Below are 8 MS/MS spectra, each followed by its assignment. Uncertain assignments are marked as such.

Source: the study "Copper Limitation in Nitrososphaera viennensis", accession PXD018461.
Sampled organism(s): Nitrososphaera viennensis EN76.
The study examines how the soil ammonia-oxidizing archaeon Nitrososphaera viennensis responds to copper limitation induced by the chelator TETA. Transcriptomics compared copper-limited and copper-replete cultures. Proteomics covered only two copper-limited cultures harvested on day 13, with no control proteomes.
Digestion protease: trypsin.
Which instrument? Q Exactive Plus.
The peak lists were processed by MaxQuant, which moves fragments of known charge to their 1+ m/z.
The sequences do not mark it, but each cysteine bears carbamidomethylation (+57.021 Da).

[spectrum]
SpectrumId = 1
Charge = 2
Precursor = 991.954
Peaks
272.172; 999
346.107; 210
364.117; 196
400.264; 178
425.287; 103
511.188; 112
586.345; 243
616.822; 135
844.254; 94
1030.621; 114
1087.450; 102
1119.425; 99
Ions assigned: y(2) +PR = 272.172; y(3) +K = 400.264; y(4) +W = 586.345; b(3) +[Acetyl]-SSM[Oxidation] = 364.117; b(4) +F = 511.188; b(3)-H2O = 346.107
Putative peptide: [Acetyl]-SSM[Oxidation]FSSQQQQAEWKPR
P(correct): 90%
Precursor neutral mass: 1981.893 Da; Order taken from the database: S1-M3, S5-E12, P15-R16

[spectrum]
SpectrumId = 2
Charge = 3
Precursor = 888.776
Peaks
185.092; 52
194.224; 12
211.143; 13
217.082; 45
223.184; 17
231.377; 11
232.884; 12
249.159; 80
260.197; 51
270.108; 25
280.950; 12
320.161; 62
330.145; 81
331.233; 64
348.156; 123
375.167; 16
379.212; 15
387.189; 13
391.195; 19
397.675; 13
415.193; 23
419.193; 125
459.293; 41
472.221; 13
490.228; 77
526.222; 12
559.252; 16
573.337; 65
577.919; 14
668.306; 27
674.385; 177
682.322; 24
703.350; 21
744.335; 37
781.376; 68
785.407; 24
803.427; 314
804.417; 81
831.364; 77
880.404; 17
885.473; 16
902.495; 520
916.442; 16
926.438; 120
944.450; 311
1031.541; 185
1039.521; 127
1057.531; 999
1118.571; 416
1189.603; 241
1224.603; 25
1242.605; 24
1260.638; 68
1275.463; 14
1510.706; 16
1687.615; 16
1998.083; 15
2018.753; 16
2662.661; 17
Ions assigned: y(2) +IK = 260.197; y(3) +A = 331.233; y(4) +Q = 459.293; y(5) +N = 573.337; y(6) +T = 674.385; y(7) +E = 803.427; y(8) +V = 902.495; y(9) +E = 1031.541; y(10) +S = 1118.571; y(11) +A = 1189.603; y(12) +A = 1260.638; b(6) = 744.335; b(7) +S = 831.364; b(8) +L = 944.450; b(9) +I = 1057.531; y(8)-NH3 = 885.473; y(13)-H2O^2 = 703.350; b(8)-H2O = 926.438; b(9)-H2O = 1039.521; a(2) = 249.159; internal PS = 185.092; internal IP = 211.143; internal SE = 217.082; internal PSY-H2O = 330.145; internal PSY = 348.156; internal ASEV = 387.189; internal TNQA = 415.193; internal PSYA = 419.193; internal PSYAA = 490.228
Putative peptide: LYSNEHSLIPSYAASEVETNQAIK
P(correct): 99%
Precursor neutral mass: 2663.306 Da; Order taken from the database: L1-H6, P10-Y12, I23-K24

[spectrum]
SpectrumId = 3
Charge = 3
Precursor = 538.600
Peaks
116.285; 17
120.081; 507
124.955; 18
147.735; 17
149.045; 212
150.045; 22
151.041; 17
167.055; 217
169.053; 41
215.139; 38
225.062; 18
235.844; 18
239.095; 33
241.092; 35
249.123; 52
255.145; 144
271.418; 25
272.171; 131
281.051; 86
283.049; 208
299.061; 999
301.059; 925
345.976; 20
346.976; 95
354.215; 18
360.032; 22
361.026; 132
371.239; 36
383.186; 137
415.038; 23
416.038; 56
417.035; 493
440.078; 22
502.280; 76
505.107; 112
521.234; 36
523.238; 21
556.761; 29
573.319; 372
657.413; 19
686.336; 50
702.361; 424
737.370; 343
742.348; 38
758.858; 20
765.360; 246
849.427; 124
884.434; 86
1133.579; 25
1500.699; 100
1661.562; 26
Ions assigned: y(2) +PR = 272.171; y(3) +V = 371.239; y(4) +M = 502.280; y(5) +A = 573.319; y(6) +E = 702.361; y(7) +F = 849.427; y(11)^2 = 686.336; y(12) +E = 1500.699; b(6) = 765.360; b(6)^2 = 383.186; b(8)^2 +FE = 521.234; b(9)^2 +A = 556.761; y(2)-NH3 = 255.145; y(3)-NH3 = 354.215; y(12)-NH3^2 = 742.348; b(4)-NH3^2 = 249.123; a(2) = 215.139; a(6) = 737.370; internal DRNH = 523.238; imm. F = 120.081
Putative peptide: IEDRNHFEAMVPR
P(correct): 99%
Precursor neutral mass: 1612.778 Da; Order taken from the database: D3-H6, P12-R13

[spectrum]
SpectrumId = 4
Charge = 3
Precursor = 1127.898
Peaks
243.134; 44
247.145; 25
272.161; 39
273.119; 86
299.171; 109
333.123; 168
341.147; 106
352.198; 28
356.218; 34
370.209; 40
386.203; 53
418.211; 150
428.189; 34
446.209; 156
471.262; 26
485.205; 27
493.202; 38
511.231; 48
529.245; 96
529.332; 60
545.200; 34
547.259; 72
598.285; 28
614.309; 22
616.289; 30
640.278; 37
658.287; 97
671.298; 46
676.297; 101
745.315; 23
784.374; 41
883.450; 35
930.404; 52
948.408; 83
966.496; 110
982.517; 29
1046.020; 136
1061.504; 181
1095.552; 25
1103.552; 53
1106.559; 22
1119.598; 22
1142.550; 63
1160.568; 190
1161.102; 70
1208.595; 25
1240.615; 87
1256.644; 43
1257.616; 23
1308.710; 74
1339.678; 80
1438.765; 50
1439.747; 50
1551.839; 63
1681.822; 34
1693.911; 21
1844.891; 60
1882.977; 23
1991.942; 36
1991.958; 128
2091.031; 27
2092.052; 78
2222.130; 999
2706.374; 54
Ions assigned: y(8) = 966.496; y(9) +H = 1103.552; y(10) +H = 1240.615; y(11) +V = 1339.678; y(12) +V = 1438.765; y(13) +I = 1551.839; y(15) +AA = 1693.911; y(20) = 2222.130; y(21)^2 +V = 1161.102; y(25) = 2706.374; b(4) = 333.123; b(5) +L = 446.209; b(6) +T = 547.259; b(7) +E = 676.297; b(10) +SGQ = 948.408; b(11) +I = 1061.504; b(12) +V = 1160.568; b(13) +P = 1257.616; b(24)^2 = 1208.595; b(5)-H2O = 428.189; b(6)-H2O = 529.245; b(7)-H2O = 658.287; b(8)-H2O = 745.315; b(10)-H2O = 930.404; b(12)-H2O = 1142.550; a(5) = 418.211; internal FV = 247.145; internal GLT = 272.161; internal SGQ = 273.119; internal GQI = 299.171; internal PDQ = 341.147; internal SGQI = 386.203
Putative peptide: SGMGLTESGQIVPDQSTAAIVVHHPQAEYFVL
P(correct): 90%
Precursor neutral mass: 3380.672 Da; Order taken from the database: S1-G4, S8-Q10, D14-T17, P25-L32

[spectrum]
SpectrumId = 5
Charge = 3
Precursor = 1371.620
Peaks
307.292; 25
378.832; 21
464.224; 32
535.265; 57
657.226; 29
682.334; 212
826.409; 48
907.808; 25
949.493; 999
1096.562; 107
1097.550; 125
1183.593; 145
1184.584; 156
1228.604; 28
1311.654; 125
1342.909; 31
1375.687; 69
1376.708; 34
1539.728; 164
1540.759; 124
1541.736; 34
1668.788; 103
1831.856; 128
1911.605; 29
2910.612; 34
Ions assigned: y(4) = 464.224; y(5) +A = 535.265; y(6) +F = 682.334; y(9) +PGL = 949.493; y(10) +F = 1096.562; y(11) +S = 1183.593; y(13) +GA = 1311.654; y(16) +GGN = 1539.728; y(17) +E = 1668.788; y(18) +Y = 1831.856; b(8) = 826.409; b(12) = 1228.604; b(13) +F = 1375.687
Putative peptide: VTHTGTTQSTTLFSYCSDFFYEGGNGASFPGLFASMAR
P(correct): 90%
Precursor neutral mass: 4111.838 Da; Order taken from the database: V1-Q8, S9-L12, S14-F20, G23-N25, G26-A27, P30-L32, S35-R38

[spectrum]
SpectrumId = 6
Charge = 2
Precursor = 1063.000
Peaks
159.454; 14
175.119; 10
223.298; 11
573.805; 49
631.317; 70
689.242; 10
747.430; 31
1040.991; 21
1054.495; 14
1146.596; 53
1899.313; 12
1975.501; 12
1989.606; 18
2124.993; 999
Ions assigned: y(1) +R = 175.119; y(6) = 747.430; y(10) = 1146.596; y(10)^2 = 573.805; y(11)^2 +D = 631.317; precursor-NH3^2 = 1054.495; precursor = 2124.993
Putative peptide: TAGYQVEDDAVNDTARFPR
P(correct): 60%
Precursor neutral mass: 2123.985 Da

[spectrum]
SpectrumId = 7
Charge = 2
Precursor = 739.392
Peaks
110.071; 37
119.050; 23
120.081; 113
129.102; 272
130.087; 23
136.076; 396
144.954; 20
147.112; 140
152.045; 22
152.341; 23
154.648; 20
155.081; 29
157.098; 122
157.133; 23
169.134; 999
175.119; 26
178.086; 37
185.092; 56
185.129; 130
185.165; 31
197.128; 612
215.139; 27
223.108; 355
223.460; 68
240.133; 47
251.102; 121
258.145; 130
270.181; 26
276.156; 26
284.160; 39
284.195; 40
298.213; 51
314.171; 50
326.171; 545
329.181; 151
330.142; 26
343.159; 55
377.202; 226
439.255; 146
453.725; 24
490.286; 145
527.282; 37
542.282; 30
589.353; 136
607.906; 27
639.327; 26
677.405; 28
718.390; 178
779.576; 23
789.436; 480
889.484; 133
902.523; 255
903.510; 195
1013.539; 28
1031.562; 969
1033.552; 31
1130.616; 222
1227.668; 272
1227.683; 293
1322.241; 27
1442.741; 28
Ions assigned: y(1) +K = 147.112; y(2) +E = 276.156; y(3) +T = 377.202; y(4) +L = 490.286; y(5) +V = 589.353; y(6) +E = 718.390; y(7) +A = 789.436; y(8) +L = 902.523; y(9) +E = 1031.562; y(10) +V = 1130.616; y(11) +P = 1227.683; b(2) +YS = 251.102; y(1)-H2O = 129.102; y(1)-NH3 = 130.087; y(2)-H2O = 258.145; y(9)-H2O = 1013.539; b(3)-H2O = 330.142; a(2) = 223.108; internal SP-CO = 157.098; internal LA-CO = 157.133; internal PV-CO = 169.134; internal SP = 185.092; internal LA = 185.129; internal PV = 197.128; internal LT = 215.139; internal SPV = 284.160; internal ELA = 314.171; internal PVE = 326.171; internal PVEL = 439.255; imm. Y = 136.076
Putative peptide: YSPVELAEVLTEK
P(correct): 99%
Precursor neutral mass: 1476.769 Da; Order taken from the database: Y1-S2

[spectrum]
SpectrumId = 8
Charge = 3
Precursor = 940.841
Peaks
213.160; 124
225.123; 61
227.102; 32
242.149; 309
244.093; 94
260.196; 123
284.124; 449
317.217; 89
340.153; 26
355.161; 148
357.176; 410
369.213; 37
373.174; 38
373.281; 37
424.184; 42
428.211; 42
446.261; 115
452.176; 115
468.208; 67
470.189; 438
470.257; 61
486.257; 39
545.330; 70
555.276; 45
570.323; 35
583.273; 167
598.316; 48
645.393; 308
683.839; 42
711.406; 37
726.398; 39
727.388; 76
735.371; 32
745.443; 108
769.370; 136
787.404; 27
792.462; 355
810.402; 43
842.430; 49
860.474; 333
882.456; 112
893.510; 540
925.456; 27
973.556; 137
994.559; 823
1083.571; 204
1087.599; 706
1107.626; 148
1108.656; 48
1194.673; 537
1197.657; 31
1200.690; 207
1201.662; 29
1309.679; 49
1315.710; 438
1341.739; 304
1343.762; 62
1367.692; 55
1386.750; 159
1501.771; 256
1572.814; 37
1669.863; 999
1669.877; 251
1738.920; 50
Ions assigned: y(2) +IK = 260.196; y(3) +I = 373.281; y(6) +GNT = 645.393; y(7) +F = 792.462; y(8) +T = 893.510; y(9) +T = 994.559; y(11) +SL = 1194.673; y(12) +F = 1341.739; b(2) +LQ = 242.149; b(3) +D = 357.176; b(4) +A = 428.211; b(6) +GL = 598.316; b(7) +I = 711.406; b(10) +EKD = 1083.571; b(12) +PE = 1309.679; b(13)^2 +G = 683.839; y(16)-H2O^2 = 860.474; b(2)-NH3 = 225.123; b(3)-NH3 = 340.153; b(5)-NH3 = 468.208; a(6) = 570.323; internal PE = 227.102; internal QD = 244.093; internal PEG = 284.124; internal EKD-H2O = 355.161; internal EKD = 373.174; internal IEKD = 486.257
Putative peptide: LQDAGLIEKDPEGIFSLTTFGNTIIK
P(correct): 99%
Precursor neutral mass: 2819.501 Da; Order taken from the database: L1-Q2, G5-L6, E8-D10, P11-E12, S16-L17, G21-T23, I25-K26